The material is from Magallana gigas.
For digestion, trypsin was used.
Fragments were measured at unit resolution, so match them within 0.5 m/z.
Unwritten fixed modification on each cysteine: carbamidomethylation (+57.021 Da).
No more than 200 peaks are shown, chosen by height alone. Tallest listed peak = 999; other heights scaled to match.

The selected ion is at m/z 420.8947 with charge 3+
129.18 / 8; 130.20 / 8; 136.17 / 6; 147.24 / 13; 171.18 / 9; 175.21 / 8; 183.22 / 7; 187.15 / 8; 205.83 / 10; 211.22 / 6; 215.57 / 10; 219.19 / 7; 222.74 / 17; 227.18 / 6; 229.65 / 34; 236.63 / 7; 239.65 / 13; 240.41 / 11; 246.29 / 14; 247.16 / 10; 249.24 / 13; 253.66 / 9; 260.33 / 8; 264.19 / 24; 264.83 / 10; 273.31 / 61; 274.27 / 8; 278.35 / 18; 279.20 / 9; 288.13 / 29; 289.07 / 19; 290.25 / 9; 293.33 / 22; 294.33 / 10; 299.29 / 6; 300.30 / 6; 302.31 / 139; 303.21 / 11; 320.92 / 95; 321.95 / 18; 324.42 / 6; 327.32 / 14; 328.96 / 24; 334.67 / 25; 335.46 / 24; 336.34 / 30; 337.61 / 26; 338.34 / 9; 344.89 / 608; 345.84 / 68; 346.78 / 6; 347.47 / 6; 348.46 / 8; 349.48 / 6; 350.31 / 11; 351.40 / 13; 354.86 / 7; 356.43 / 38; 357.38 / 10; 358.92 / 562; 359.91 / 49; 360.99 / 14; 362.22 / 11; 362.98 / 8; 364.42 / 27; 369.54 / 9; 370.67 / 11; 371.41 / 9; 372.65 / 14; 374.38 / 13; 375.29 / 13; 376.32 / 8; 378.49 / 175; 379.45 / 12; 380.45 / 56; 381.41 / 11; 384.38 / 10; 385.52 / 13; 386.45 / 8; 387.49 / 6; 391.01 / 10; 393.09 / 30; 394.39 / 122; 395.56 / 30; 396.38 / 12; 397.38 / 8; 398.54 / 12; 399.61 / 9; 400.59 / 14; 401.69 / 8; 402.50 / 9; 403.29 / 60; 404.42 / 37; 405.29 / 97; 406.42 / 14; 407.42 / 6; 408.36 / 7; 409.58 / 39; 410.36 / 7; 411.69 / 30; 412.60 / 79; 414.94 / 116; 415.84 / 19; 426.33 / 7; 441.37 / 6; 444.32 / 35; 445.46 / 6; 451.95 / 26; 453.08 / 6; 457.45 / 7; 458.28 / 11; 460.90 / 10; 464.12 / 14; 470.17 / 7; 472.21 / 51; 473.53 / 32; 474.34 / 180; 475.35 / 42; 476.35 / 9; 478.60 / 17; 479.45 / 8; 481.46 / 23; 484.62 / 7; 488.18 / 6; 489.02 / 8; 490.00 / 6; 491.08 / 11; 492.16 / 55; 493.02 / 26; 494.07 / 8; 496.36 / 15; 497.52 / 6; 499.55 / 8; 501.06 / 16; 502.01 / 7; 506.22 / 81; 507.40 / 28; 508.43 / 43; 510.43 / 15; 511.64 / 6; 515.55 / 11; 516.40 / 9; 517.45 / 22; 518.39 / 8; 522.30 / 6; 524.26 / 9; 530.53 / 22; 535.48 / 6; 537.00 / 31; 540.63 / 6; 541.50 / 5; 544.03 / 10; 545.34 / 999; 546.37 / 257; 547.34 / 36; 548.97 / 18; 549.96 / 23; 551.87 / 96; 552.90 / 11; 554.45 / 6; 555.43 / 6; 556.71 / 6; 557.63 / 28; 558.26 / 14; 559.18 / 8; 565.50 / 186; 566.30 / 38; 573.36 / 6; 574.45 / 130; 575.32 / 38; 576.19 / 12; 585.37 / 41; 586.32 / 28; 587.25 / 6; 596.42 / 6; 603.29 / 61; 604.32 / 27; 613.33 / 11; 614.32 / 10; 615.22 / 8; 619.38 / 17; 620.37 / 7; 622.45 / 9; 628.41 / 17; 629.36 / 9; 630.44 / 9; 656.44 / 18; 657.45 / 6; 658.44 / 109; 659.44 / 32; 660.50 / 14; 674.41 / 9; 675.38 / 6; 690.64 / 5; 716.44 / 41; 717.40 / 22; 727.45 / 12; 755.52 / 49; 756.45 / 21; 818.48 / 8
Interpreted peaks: 474.34 y(4), 545.34 y(5), 273.31 y(5) 2+, 658.44 y(6), 755.52 y(7), 378.49 y(7) 2+, 565.50 y(10) 2+, 506.22 b(4), 603.29 b(5), 302.31 b(5) 2+, 716.44 b(6), 358.92 b(6) 2+, 394.39 b(7) 2+, 320.92 y(6)-H2O 2+, 414.94 precursor-H2O 3+, 475.35 y(4) isotope, 507.40 b(4) isotope, 546.37 y(5) isotope, 604.32 b(5) isotope, 659.44 y(6) isotope, 717.40 b(6) isotope, 756.45 y(7) isotope
Candidate sequences:
#1 MKDMPIADLVK	99%
Chemical formula: C55H97N13O16S2; Calculated mass: 1259.6618 Da; Mass error: +0.4 ppm; Explained intensity: 49%; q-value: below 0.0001; Residues the ladder does not order: K2-M4, D8-K11